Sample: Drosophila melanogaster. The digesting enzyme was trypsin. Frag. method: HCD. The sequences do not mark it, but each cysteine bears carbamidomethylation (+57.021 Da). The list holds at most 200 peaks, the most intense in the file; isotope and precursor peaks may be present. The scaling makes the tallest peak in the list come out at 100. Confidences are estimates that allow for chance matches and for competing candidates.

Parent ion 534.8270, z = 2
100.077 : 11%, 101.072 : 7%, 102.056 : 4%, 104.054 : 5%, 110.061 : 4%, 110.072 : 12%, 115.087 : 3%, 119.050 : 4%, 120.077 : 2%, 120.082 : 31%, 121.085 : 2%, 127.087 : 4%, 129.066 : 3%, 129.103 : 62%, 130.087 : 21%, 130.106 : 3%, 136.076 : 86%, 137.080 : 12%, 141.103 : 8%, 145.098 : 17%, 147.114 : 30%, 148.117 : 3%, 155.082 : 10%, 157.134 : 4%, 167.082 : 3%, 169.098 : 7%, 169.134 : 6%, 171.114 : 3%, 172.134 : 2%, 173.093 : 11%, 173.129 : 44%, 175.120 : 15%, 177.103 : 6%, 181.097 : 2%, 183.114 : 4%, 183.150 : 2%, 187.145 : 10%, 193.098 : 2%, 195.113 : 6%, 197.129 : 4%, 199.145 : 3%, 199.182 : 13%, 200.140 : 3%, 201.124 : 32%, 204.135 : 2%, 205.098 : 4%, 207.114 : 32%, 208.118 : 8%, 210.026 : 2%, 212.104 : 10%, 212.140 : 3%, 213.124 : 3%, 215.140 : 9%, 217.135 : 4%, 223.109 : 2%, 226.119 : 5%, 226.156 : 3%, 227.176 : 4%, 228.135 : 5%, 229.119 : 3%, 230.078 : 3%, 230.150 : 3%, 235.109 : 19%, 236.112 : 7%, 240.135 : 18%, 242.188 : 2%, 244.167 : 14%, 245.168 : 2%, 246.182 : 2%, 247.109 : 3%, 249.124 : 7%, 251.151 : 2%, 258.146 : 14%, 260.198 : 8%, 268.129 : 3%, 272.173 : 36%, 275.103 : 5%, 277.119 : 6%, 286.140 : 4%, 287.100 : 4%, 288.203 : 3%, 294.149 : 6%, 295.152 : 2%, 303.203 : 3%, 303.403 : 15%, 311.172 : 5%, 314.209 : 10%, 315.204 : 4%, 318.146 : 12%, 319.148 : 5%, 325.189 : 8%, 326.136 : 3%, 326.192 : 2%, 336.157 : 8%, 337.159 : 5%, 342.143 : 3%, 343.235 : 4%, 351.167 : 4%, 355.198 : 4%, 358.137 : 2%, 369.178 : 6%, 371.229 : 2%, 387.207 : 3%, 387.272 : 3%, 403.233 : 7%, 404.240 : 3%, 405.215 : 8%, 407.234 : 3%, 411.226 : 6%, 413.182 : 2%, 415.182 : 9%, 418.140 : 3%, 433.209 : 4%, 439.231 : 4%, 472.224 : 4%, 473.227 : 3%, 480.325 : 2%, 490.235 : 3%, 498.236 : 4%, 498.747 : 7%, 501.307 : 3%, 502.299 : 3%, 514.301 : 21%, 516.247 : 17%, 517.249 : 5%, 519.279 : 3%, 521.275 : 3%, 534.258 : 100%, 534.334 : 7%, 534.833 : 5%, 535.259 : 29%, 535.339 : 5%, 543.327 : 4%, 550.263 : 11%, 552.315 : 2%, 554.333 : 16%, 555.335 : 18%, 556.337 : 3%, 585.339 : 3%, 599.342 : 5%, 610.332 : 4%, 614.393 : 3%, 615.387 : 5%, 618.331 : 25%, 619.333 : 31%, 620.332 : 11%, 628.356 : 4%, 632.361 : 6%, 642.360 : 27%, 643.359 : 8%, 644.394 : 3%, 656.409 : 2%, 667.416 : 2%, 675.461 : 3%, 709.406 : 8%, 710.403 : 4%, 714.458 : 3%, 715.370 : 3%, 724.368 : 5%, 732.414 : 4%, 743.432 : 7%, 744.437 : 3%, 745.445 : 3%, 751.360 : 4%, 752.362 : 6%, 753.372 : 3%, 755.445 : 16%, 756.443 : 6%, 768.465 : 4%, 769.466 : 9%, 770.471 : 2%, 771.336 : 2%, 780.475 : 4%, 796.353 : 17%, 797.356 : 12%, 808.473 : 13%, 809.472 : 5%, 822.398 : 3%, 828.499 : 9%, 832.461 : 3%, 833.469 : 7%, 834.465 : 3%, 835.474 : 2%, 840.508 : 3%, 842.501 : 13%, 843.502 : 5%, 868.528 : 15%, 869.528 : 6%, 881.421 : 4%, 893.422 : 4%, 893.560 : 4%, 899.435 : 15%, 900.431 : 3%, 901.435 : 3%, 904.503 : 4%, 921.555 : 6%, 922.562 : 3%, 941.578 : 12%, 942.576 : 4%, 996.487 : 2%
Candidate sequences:
1. TVIIGAPNVGK: 99%
Elemental formula: C48H85N13O14
Error: +5.2 ppm
Protein's organism: Drosophila melanogaster
Observed mass: 1067.639 Da
Order not fixed by the main ion series: T1-V2, P7-N8
Matched peaks:
129.103 y1-18
130.087 y1-17
130.106 y1-18 iso1
147.114 y1
148.117 y1 iso1
173.129 a2
183.114 b2-18
201.124 b2
204.135 y2
303.203 y3
314.209 b3
514.301 y5
585.339 y6
642.360 y7
643.359 y7 iso1
755.445 y8
756.443 y8 iso1
868.528 y9
869.528 y9 iso1
Another precursor seems to contribute: KLNVLVVER (2+, m/z 535.34): y1 175.120, b2 242.188, y3 403.233, y4 502.299, y5 615.387, y6 714.458, y7 828.499, y8 941.578